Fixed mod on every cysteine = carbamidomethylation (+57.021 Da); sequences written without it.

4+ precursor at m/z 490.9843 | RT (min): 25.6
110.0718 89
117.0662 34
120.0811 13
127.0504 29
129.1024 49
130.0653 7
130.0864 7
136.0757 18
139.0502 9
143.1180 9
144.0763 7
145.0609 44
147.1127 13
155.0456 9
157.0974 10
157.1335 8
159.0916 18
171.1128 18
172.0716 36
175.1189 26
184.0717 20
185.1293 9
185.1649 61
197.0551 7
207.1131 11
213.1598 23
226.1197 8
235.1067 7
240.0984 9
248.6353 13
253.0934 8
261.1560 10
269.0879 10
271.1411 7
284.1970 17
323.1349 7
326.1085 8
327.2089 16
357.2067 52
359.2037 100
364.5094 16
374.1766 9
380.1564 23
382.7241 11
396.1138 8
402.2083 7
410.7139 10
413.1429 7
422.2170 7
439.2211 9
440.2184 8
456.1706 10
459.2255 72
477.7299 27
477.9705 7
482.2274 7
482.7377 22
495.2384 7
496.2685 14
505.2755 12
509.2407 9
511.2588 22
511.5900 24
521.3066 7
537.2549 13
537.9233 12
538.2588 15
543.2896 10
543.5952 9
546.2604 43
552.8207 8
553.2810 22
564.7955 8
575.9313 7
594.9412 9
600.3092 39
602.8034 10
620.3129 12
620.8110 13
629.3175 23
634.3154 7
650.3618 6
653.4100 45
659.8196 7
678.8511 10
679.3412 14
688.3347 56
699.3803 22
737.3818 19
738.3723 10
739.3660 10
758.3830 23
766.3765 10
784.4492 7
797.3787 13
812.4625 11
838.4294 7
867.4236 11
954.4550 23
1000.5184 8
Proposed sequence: GSGNNGVGNIHSGAWGHPSR (99%)
Modified residues: none
Calculated mass: 1959.9048 Da
Mass error: +1.7 ppm
Intensity explained: 49%
Cleavages seen: 13 of 19
From protein: Trinucleotide repeat-containing gene 6C protein (TNRC6C, Q9HCJ0)
Organism: Homo sapiens
Labelled peaks: y3 = 359.2037, H immonium = 110.0718, y13+++ = 459.2255, y13++ = 688.3347, GV-CO internal = 129.1024, b2 = 145.0609, y10++ = 546.2604, GN internal = 172.0716, a2 = 117.0662, b2-H2O = 127.0504, y9++ = 477.7299, y1 = 175.1189, y15+++ isotope = 511.5900, y9 = 954.4550, y15+++ = 511.2588, y5 = 553.2810, b3-H2O = 184.0717, W immonium = 159.0916, y10+++ = 364.5094, y10-H2O++ = 537.2549, y4++ = 248.6353, y8 = 867.4236, y11++ = 602.8034, GV internal = 157.0974, y6 = 739.3660, y15++ = 766.3765, y12+++ = 440.2184, b5-NH3 = 413.1429, GNIH internal = 422.2170, NGV internal = 271.1411, GN-CO internal = 144.0763, y11+++ = 402.2083, y12++ = 659.8196

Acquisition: This one is from Homo sapiens. Conditions of this sample: strain: HEK293T; medium: DMEM with 10% fetal calf serum and 2 mM glutamine; method: Q Exactive, HCD, label-free. The peptides come from proteins digested with trypsin. Fragmentation was carried out by HCD.